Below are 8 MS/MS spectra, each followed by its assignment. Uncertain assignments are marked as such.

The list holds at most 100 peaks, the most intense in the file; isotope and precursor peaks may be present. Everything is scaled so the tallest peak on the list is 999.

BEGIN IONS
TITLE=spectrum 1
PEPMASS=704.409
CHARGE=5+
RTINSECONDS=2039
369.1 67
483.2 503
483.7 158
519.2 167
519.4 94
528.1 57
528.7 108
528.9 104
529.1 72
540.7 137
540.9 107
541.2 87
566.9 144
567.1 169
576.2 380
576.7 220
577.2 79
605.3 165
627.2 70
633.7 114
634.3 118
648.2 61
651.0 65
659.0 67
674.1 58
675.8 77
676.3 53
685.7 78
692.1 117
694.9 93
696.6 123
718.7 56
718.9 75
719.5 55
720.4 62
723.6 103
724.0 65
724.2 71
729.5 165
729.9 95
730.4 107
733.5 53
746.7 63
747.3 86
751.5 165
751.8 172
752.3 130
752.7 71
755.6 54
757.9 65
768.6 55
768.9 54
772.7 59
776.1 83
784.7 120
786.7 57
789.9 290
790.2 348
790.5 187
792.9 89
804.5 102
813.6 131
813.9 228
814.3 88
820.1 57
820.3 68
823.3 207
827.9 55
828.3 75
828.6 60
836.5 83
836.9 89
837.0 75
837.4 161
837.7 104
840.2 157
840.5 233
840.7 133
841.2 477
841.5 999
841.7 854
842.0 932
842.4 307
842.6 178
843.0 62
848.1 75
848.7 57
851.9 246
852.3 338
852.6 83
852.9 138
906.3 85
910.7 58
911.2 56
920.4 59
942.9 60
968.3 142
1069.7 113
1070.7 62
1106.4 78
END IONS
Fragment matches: {"605.3": "y3", "820.1": "y9(2+)", "852.3": "y15(3+)", "483.2": "b3(2+)", "540.9": "b4(2+)", "1069.7": "b11(2+)", "576.2": "b5(2+) or y5(2+)", "789.9": "b13(3+) or y13(3+)"}
Assignment: [TMTpro]-K[TMTpro]LN[Deamidated]DAQAPK[TMTpro]EEDNNK[TMTpro]PGK[TMTpro] (low) or [TMTpro]-K[TMTpro]LNDAQAPK[TMTpro]EEDNN[Deamidated]K[TMTpro]PGK[TMTpro] (very low) or [TMTpro]-K[TMTpro]LNDAQ[Deamidated]APK[TMTpro]EEDNNK[TMTpro]PGK[TMTpro] (very low) or [TMTpro]-K[TMTpro]LNDAQAPK[TMTpro]EEDN[Deamidated]NK[TMTpro]PGK[TMTpro] (very low)
Source protein: Immunoglobulin G-binding protein A (spa, P38507)
Location: 319-336
Species: Staphylococcus aureus

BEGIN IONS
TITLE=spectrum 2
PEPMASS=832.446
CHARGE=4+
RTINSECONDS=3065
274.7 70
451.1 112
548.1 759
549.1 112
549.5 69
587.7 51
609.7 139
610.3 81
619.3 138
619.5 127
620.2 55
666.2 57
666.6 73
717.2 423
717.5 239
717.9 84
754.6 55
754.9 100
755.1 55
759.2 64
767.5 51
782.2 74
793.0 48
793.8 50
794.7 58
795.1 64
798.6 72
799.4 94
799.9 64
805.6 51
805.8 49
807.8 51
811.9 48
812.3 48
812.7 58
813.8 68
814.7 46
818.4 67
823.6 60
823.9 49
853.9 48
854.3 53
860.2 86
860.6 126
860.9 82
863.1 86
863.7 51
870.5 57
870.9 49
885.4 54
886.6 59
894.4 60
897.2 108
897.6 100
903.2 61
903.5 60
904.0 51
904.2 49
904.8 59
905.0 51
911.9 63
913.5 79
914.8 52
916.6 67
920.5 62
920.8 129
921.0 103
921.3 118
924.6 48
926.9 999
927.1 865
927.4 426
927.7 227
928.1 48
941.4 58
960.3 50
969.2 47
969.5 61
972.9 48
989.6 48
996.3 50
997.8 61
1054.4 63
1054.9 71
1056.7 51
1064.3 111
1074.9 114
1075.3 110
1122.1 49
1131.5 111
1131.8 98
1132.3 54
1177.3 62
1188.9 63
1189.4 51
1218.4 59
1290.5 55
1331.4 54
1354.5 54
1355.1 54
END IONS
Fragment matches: {"451.1": "y1", "548.1": "y2", "619.3": "y3", "1064.3": "y7", "1177.3": "y8", "1054.4": "y14(2+)", "1218.4": "b9", "609.7": "b9(2+)", "1331.4": "b10", "1074.9": "b15(2+)", "1131.5": "b16(2+)", "549.1": "y2 isotope"}
Assignment: [TMTpro]-DDPSQSANVLGEAQK[TMTpro]LNDSQ[Deamidated]APK[TMTpro] at M+1 (moderate) or [TMTpro]-DDPSQSAN[Deamidated]VLGEAQK[TMTpro]LN[Deamidated]DSQAPK[TMTpro] (very low)

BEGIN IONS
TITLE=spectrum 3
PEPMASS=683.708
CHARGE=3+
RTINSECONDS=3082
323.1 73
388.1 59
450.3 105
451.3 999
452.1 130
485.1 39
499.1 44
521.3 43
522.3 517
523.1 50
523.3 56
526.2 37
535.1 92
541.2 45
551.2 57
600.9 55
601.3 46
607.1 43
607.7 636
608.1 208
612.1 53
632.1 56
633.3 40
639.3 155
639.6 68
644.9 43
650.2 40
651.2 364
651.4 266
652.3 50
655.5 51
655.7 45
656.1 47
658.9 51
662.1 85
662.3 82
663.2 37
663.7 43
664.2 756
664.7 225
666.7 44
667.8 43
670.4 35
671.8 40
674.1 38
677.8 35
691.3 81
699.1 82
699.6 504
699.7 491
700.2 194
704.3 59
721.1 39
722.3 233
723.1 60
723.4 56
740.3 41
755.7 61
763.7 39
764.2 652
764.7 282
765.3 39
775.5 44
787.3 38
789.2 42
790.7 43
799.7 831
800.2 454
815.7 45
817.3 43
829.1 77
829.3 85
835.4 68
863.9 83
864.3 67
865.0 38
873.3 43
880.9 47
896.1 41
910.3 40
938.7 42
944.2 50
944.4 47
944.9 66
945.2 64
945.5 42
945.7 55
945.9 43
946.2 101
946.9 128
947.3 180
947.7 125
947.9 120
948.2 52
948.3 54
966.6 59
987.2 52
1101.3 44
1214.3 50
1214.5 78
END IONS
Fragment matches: {"451.3": "y1", "522.3": "y2", "651.2": "y3", "722.3": "y4", "835.4": "y5", "535.1": "b2", "829.3": "b5", "1101.3": "b8", "1214.5": "b9", "607.7": "b9(2+)", "664.2": "b10(2+)", "699.6": "b11(2+)", "764.2": "b12(2+)", "799.7": "b13(2+)", "691.3": "b11-H2O(2+) or b11-NH3(2+)"}
Assignment: [TMTpro]-DDPS[Dehydrated]QSANLLAEAK[TMTpro] (low) or [TMTpro]-DDPSQS[Dehydrated]ANLLAEAK[TMTpro] (very low)

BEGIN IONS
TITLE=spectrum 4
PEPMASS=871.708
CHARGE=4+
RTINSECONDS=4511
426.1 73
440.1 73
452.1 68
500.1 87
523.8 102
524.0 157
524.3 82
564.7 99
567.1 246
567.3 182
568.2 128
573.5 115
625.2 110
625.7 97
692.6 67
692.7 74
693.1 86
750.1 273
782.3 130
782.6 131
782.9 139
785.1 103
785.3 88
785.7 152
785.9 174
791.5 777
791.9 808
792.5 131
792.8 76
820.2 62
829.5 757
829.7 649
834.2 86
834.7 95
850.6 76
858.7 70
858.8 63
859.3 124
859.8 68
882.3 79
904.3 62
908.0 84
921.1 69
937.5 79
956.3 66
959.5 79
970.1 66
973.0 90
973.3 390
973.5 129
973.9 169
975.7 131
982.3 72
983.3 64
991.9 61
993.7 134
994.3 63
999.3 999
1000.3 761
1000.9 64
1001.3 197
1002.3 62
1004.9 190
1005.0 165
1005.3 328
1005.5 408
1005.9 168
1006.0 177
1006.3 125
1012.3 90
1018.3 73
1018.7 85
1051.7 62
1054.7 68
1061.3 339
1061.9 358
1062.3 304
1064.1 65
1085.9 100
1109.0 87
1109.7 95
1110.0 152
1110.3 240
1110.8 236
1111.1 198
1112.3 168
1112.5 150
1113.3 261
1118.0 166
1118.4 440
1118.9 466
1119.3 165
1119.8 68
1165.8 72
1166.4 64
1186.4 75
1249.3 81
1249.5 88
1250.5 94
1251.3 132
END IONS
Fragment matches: {"999.3": "y8", "1112.5": "y9", "1249.5": "y10", "993.7": "y16(2+)", "973.3": "y21(3+)", "452.1": "b1", "567.1": "b2", "564.7": "b4(2+)", "692.7": "b6(2+)", "858.8": "b9(2+)", "1005.3": "b11(2+)", "1061.9": "b12(2+)", "1118.4": "b13(2+)", "1186.4": "b14(2+)", "791.5": "b14(3+)", "500.1": "b3(2+) or y8(2+)", "1000.3": "y8 isotope"}
Assignment: [TMTpro]-FN[Deamidated]K[TMTpro]EQQNAFYEILHLPNLNEEQR (moderate) or [TMTpro]-FNK[TMTpro]EQQN[Deamidated]AFYEILHLPNLNEEQR (very low)
Source protein: Immunoglobulin G-binding protein A (spa, P38507)
Location: 216-238
Species: Staphylococcus aureus

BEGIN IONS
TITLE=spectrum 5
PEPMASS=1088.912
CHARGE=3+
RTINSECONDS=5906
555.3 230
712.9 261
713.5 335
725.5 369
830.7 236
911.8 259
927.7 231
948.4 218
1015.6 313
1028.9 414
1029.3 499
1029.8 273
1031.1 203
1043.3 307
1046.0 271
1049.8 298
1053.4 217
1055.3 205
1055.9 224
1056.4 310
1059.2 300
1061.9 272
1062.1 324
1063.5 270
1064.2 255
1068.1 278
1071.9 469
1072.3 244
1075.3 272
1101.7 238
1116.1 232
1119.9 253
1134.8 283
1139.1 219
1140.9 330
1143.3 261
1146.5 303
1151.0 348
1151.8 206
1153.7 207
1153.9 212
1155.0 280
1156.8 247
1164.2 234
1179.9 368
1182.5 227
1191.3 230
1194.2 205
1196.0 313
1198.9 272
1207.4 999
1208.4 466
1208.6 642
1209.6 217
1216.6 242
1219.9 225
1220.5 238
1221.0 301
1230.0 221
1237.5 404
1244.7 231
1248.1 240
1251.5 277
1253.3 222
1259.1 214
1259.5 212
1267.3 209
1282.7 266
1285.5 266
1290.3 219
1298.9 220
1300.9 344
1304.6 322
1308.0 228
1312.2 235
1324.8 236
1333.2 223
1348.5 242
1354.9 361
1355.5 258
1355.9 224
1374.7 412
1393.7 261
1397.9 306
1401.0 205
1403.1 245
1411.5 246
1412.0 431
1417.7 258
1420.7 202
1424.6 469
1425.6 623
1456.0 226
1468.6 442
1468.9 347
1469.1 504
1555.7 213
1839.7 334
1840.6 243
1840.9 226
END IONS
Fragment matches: {"555.3": "y5", "725.5": "y7", "1424.6": "y13", "712.9": "y13(2+)", "1029.3": "y18(2+)", "1207.4": "b7", "1304.6": "b8", "1839.7": "b12", "1221.0": "b17(2+)", "1298.9": "b19(2+)", "1354.9": "b20(2+)", "1412.0": "b21(2+)", "1468.6": "b22(2+)", "1840.6": "b12 isotope"}
Assignment: [TMTpro]-VSDK[Glutaryl]VM[Oxidation]IPQDEYPEINFVGLLIGPR at M+1 (low)

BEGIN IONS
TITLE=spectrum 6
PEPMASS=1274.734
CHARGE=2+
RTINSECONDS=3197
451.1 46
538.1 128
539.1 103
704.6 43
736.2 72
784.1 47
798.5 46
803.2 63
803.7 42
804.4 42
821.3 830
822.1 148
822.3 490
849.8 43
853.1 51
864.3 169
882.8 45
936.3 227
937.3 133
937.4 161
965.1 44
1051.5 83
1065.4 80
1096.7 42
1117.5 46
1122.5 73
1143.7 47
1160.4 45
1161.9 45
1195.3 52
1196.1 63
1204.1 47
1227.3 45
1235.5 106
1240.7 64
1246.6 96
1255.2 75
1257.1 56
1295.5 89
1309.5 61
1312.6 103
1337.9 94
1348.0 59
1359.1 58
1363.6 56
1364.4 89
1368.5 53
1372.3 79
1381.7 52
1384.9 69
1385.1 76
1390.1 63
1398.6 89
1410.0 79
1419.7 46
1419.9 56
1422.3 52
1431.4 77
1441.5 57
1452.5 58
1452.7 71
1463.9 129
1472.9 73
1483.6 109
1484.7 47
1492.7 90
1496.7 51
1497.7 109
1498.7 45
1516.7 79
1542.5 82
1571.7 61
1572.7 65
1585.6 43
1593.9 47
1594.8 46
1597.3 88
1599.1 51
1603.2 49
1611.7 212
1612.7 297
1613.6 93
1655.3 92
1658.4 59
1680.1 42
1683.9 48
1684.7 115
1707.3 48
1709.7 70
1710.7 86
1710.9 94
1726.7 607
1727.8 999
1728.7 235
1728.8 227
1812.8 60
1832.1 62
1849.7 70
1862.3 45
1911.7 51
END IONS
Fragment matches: {"451.1": "y1", "538.1": "y2", "821.3": "y5", "936.3": "y6", "1051.5": "y7", "1483.6": "y8", "1683.9": "y10", "736.2": "b4", "864.3": "b5", "1496.7": "b8", "1611.7": "b9", "1726.7": "b10", "803.2": "y5-H2O", "1709.7": "b10-NH3", "822.1": "y5 isotope", "937.3": "y6 isotope", "1484.7": "y8 isotope", "1710.7": "b10-NH3 isotope"}
Assignment: [TMTpro]-NGFIQSLK[TMTpro]DDPSVSK[TMTpro] at M+1 (very high)
Source protein: Immunoglobulin G-binding protein A (spa, P38507)
Location: 297-311
Species: Staphylococcus aureus
Residues the ladder does not order: N1-I4, S6-L7, P11-V13

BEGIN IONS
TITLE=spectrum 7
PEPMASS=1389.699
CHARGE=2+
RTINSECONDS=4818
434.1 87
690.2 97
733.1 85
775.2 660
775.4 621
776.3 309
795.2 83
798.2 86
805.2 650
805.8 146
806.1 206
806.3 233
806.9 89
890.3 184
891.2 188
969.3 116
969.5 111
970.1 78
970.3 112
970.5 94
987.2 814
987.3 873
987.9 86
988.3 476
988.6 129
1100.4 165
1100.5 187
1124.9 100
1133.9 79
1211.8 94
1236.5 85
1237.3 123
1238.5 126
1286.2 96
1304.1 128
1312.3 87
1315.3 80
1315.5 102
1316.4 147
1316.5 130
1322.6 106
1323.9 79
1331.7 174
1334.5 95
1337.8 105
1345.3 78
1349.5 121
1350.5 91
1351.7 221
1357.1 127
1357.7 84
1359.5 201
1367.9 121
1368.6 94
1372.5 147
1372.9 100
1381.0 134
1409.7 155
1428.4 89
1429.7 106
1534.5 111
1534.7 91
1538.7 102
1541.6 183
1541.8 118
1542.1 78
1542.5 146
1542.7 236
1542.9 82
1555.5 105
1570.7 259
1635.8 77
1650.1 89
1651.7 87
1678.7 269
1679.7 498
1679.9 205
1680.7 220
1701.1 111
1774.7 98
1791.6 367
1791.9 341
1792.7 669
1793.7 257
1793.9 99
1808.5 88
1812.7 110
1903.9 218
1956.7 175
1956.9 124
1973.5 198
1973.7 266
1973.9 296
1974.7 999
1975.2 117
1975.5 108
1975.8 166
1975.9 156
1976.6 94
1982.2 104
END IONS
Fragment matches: {"775.2": "y6", "890.3": "y7", "987.3": "y8", "1100.5": "y9", "1237.3": "y10", "1973.9": "y16", "434.1": "b1", "690.2": "b3", "805.2": "b4", "1315.5": "b8", "1428.4": "b9", "1541.6": "b10", "1678.7": "b11", "1791.6": "b12", "969.3": "y8-H2O", "1956.9": "y16-NH3", "1774.7": "b12-NH3"}
Assignment: [TMTpro]-EQQN[Deamidated]AFYEILHLPN[Deamidated]LTEEQR (moderate) or [TMTpro]-EQQN[Deamidated]AFYEILHLPNLTEEQ[Deamidated]R (very low)
Source protein: Immunoglobulin G-binding protein A (spa, P38507)
Location: 277-296
Species: Staphylococcus aureus

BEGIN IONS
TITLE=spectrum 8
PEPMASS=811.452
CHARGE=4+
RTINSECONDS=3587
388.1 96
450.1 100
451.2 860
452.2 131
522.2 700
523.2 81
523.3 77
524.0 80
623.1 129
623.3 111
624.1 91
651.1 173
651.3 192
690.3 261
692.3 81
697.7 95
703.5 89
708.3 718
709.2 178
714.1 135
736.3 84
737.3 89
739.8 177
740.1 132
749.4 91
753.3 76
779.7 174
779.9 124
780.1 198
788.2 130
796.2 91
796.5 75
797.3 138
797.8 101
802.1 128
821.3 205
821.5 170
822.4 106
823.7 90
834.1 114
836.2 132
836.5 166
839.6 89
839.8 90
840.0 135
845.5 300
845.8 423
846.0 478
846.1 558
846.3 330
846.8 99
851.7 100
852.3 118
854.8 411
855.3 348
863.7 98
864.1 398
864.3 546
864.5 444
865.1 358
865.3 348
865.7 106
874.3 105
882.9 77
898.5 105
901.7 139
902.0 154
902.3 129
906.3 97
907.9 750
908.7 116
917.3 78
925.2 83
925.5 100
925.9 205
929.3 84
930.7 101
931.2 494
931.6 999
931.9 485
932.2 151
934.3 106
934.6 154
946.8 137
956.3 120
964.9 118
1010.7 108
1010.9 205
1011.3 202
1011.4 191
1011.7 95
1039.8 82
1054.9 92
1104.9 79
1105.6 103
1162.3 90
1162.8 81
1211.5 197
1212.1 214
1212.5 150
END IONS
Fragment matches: none
Assignment: no confident match

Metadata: The sample was taken from Homo sapiens. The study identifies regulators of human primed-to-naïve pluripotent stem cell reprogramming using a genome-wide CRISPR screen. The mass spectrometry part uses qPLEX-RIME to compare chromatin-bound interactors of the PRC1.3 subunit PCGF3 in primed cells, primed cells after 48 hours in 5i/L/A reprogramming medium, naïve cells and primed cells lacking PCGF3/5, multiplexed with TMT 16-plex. Sample conditions: material: pluripotent stem cell chromatin; extract: anti-PCGF3+5 chromatin immunoprecipitation (RIME). The sample was digested using trypsin. Mass spectrometer: Orbitrap Fusion Lumos. Fragmentation method: CID. Fragment tolerance: 0.5 m/z.